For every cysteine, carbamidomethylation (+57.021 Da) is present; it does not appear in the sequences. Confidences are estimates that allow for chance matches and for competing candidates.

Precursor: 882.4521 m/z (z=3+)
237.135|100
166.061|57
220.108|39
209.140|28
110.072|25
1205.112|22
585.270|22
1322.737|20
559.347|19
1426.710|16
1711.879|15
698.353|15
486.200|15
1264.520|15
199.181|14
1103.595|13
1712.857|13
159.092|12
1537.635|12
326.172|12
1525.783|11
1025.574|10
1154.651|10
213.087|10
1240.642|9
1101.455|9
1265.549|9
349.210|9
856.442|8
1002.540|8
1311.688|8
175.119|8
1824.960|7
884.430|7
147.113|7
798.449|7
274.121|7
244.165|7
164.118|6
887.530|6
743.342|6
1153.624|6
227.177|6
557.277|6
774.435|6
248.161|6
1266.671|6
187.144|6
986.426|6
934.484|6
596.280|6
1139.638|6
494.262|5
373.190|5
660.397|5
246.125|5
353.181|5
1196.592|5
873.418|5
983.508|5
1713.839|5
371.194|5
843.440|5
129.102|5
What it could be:
#1 VHPDLCVIWVDAHTDINTPLTTK | 0.99
Modifications: only the fixed ones; Chemical formula: C118H185N31O36S; Theoretical neutral mass: 2644.3319 Da; Precursor mass error: +1.0 ppm; Intensity explained: 57%; Bond coverage: 16 of 22; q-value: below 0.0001; Precursor neutral mass: 2644.334 Da; Order taken from the database: V1-H2, P3-V7, P19-L20
Identified fragments:
immonium H 110.072
y1-H2O 129.102
y1 147.113
immonium W 159.092
a2 209.140
internal-PD 213.087
b2 237.135
y2 248.161
internal-LC 274.121
internal-PDL 326.172
y3 349.210
internal-LCV 373.190
internal-PDLC 486.200
y5 559.347
internal-PDLCV 585.270
y6 660.397
internal-PDLCVI 698.353
y7 774.435
y15^2 856.442
y8 887.530
b8 934.484
y9 1002.540
y10 1103.595
y21-NH3^2 1196.592
y21^2 1205.112
y11 1240.642
y12 1311.688
y13 1426.710
y14 1525.783
y15 1711.879
y16 1824.960
Likely co-fragmented peptide: LISWYDNEFGYSNR [z=2] - y1 175.119, b2 227.177, y5 596.280, y9 1101.455, y10 1264.520, y12 1537.635

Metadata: The sample material stems from Bos taurus. Sample details: strain: Holstein; material: rumen epithelium. The digestion used trypsin. Mass spectrometer: Q Exactive HF. Fragmentation method: HCD.